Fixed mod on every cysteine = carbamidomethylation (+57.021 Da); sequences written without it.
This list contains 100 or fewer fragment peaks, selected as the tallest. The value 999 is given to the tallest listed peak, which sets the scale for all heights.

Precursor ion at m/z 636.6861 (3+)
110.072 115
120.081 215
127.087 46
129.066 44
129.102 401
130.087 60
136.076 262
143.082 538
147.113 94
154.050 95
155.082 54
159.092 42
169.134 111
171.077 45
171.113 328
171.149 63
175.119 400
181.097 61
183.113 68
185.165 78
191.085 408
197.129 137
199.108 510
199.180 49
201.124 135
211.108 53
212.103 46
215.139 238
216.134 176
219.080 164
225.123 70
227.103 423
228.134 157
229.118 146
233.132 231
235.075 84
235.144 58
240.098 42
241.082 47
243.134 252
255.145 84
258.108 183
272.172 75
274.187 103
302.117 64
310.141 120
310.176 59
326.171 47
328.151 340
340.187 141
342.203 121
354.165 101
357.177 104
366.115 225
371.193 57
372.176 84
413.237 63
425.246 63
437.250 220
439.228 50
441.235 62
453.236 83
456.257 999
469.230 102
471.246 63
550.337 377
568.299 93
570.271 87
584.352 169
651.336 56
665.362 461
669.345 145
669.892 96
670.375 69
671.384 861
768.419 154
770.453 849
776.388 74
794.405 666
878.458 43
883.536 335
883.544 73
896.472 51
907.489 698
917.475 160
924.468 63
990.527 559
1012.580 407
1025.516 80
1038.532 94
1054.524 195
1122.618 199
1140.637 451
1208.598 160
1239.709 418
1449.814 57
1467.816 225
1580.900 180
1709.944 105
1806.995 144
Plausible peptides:
- TPEIEVVQEIVSKPSPR [99%]
Modifications: none; Monoisotopic mass: 1907.0364 Da; Intensity explained: 57%; Precursor neutral mass: 1907.036 Da; Order not shown by the fragments: P14-S15
Fragment matches:
mz,ion
171.113,a2
175.119,y1
181.097,b2-H2O
199.108,b2
201.124,internal EV-CO
211.108,internal EV-H2O
215.139,internal EI-CO
216.134,internal SK
225.123,internal EI-H2O
227.103,internal PE
228.134,internal VQ
229.118,internal EV
240.098,internal QE-H2O
243.134,internal EI
255.145,y2-NH3
258.108,internal QE
272.172,y2
310.141,b3-H2O
328.151,b3
340.187,internal PEI
342.203,internal IEV
354.165,internal EIE-H2O
357.177,internal VQE
371.193,internal QEI
372.176,internal EIE
413.237,a4
439.228,y4-NH3
441.235,b4
456.257,y4
469.230,internal PEIE
471.246,internal EIEV
568.299,internal PEIEV
584.352,y5
651.336,b6-H2O
669.345,b6
669.892,y12 2+
671.384,y6
768.419,b7
770.453,y7
878.458,b8-H2O
883.536,y8
896.472,b8
1012.580,y9
1025.516,b9
1122.618,y10-H2O
1140.637,y10
1239.709,y11
1449.814,y13-H2O
1467.816,y13
1580.900,y14
1709.944,y15
1806.995,y16

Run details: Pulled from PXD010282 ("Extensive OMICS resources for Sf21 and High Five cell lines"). Species in the dataset: Spodoptera frugiperda and Trichoplusia ni. Conditions of this sample: strain: Sf21; material: cells; extract: tryptic peptides, high pH reversed-phase prefractionated; method: MaxQuant Andromeda peak list, HCD FTMS. The digestion used trypsin. Fragment m/z values are singly charged equivalents where a charge could be assigned, and as recorded otherwise.